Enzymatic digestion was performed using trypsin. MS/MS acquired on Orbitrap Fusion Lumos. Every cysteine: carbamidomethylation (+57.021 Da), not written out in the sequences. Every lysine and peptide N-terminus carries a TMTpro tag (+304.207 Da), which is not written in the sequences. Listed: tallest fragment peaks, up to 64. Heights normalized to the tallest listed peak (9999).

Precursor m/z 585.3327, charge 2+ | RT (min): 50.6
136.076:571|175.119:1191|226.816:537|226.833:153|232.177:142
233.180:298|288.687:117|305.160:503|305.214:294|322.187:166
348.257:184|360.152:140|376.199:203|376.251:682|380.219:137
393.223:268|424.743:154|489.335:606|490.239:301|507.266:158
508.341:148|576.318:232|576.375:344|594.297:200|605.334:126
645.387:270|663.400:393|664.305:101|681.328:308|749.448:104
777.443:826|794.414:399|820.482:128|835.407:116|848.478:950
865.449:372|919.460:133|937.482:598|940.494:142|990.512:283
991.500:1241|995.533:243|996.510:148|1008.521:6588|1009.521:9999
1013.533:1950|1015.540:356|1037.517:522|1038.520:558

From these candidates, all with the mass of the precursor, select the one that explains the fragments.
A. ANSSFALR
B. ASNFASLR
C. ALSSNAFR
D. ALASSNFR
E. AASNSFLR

Answer: C

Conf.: 99%
Annotation: y1 (175.119) | y2-NH3 (305.160) | cleaved tag (305.214) | y2 (322.187) | a1 (348.257) | internal SSNA (360.152) | y3-NH3 (376.199) | b1 (376.251) | y3 (393.223) | b2 (489.335) | y4-NH3 (490.239) | y4 (507.266) | y5 (594.297) | b4-H2O (645.387) | b4 (663.400) | y6-NH3 (664.305) | y6 (681.328) | a5 (749.448) | b5 (777.443) | y7 (794.414) | a6 (820.482) | b6 (848.478)